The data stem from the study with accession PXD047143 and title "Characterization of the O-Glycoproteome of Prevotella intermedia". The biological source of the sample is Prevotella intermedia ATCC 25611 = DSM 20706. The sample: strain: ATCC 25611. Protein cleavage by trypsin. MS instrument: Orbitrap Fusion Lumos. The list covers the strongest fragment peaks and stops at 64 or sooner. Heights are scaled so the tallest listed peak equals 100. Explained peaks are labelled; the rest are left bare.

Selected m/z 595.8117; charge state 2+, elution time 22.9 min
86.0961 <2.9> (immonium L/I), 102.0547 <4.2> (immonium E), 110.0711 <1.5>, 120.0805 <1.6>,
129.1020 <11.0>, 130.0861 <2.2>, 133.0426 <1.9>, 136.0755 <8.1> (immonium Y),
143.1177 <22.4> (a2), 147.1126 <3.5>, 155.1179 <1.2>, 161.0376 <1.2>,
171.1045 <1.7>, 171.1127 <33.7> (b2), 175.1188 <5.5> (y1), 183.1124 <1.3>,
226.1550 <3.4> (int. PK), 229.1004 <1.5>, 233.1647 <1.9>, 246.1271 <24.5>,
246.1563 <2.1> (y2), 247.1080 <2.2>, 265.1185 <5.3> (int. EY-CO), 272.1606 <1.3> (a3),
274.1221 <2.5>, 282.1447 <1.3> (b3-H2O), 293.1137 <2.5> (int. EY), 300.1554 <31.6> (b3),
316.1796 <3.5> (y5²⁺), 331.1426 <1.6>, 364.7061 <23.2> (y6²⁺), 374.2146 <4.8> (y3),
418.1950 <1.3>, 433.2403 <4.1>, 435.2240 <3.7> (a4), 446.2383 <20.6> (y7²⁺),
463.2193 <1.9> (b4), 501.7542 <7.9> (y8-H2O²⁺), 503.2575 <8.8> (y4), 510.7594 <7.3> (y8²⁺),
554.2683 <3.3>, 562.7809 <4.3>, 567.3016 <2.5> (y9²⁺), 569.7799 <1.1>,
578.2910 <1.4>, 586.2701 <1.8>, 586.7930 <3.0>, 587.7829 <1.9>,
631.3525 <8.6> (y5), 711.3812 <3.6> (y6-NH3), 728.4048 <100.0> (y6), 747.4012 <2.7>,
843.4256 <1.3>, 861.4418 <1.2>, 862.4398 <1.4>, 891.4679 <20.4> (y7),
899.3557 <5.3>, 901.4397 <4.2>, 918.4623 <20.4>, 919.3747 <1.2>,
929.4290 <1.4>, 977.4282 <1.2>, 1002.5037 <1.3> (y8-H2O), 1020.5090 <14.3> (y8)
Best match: GLEYPKEQAR
How sure: 99%
PTMs: none
Elemental formula: C52H83N15O17
Theoretical neutral mass: 1189.6091 Da
Error: -0.2 ppm
Share of listed intensity explained: 74%
Bonds covered: 9 of 9
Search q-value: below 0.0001
Looks chimeric with: C[Carbamidomethyl]IGNNSLSAQK/2 at m/z 596.29, with y1 147.11, b2 274.12, b3 331.14, y4 433.24, y7 747.40, y8 861.44, y9 918.46